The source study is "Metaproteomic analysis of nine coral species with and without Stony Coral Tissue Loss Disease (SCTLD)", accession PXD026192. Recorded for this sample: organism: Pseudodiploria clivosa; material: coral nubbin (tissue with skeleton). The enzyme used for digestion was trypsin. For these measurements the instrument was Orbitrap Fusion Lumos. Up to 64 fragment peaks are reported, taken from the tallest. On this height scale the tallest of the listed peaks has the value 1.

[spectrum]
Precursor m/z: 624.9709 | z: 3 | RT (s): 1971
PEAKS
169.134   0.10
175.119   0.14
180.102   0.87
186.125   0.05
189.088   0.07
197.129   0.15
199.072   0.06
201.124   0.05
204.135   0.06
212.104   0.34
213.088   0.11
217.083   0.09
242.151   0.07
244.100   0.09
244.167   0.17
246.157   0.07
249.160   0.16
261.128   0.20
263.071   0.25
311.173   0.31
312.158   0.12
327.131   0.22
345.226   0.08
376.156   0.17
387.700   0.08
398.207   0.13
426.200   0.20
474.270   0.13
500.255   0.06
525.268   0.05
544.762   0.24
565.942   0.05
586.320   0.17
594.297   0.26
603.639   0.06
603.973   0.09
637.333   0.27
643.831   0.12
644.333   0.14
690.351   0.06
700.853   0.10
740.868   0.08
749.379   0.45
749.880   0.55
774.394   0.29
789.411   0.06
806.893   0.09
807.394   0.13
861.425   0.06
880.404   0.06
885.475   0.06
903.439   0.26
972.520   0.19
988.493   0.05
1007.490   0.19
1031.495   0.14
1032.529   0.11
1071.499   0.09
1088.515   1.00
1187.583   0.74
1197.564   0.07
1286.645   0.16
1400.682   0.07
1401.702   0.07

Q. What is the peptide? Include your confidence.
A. IM(+15.99)DPNVVGQEHYEVAR
Confidence in the match: 0.99
Competing matches: none found

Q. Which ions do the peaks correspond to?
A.
175.119 → y1
197.129 → b2-64
212.104 → internal PN
213.088 → internal DP
246.157 → y2
261.128 → b2
263.071 → internal M(+15.99)D
311.173 → internal PNV
312.158 → b3-64
327.131 → internal DPN
345.226 → y3
376.156 → b3
387.700 → y6^2
426.200 → internal DPNV
474.270 → y4
544.762 → y9^2
594.297 → y10^2
603.639 → p-64^3
603.973 → p-64^3 M+1
637.333 → y5
643.831 → y11^2
644.333 → y11^2 M+1
700.853 → y12^2
740.868 → y13-17^2
749.379 → y13^2
749.880 → y13^2 M+1
774.394 → y6
806.893 → y14^2
807.394 → y14^2 M+1
880.404 → y15^2
903.439 → y7
1031.495 → y8
1071.499 → y9-17
1088.515 → y9
1187.583 → y10
1286.645 → y11

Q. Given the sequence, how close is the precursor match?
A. The expected m/z is 624.9685, making the error +3.9 ppm.

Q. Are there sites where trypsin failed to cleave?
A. Zero.